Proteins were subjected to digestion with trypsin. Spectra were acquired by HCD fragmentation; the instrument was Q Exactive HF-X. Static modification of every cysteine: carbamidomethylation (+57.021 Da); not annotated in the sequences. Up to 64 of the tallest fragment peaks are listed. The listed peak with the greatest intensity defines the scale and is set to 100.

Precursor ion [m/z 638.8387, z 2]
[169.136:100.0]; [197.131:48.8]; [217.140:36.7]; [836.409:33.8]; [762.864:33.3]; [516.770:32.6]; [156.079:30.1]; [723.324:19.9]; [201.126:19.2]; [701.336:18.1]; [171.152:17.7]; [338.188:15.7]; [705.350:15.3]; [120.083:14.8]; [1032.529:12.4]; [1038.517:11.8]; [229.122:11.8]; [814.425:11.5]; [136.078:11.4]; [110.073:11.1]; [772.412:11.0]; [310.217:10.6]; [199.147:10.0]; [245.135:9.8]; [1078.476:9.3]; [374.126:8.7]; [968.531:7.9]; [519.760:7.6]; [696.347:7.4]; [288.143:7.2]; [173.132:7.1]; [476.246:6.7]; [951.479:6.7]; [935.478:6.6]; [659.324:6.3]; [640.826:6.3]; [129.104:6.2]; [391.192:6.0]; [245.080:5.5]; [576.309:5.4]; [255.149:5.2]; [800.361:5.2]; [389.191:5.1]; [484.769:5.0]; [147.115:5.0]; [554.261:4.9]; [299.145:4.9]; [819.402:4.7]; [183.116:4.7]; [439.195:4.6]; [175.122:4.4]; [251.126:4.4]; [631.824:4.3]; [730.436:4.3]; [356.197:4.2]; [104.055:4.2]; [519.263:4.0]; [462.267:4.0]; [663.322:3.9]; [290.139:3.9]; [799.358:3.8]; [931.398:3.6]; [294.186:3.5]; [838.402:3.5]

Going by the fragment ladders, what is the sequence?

The precursor's neutral mass is 1275.663 Da, given m/z 638.8387 and charge 2+.

y series (read from the C-terminus; start 19.018, water plus a proton):
y1 156.079: +137.061 = H
y2 255.149: +99.070 = V
y3 356.197: +101.048 = T
y4 519.263: +163.066 = Y
y6 723.324: +204.061 = a gap that could be G + M(+15.99)
y7 836.409: +113.085 = L/I
y8 935.478: +99.069 = V
y9 1032.529: +97.051 = P
Gap between the last y ion and the whole peptide (MH+): 244.14 = a gap that could be F + P, or L/I + M

These steps get as far as <gap 244.14>PVL<gap 204.061>YTVH, leaving the gaps open. Read L as L or I.

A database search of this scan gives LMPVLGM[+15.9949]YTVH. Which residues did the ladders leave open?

244.14 Da is LM, whose residues add up to 244.125.
204.061 Da is GM[+15.9949], whose residues add up to 204.057.
Calculated mass 1275.636 Da; observed 1275.663 Da.

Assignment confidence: 0.99
Peaks accounted for: 104.06 = immonium M; 110.07 = immonium H; 136.08 = immonium Y; 156.08 = y1; 217.14 = a2; 245.14 = b2; 255.15 = y2; 310.22 = internal-PVL; 338.19 = y3-H2O; 356.20 = y3; 484.77 = y9-CH4SO++; 516.77 = y9++; 519.26 = y4; 659.32 = y6-CH4SO; 723.32 = y6; 772.41 = y7-CH4SO; 836.41 = y7; 935.48 = y8; 968.53 = y9-CH4SO; 1032.53 = y9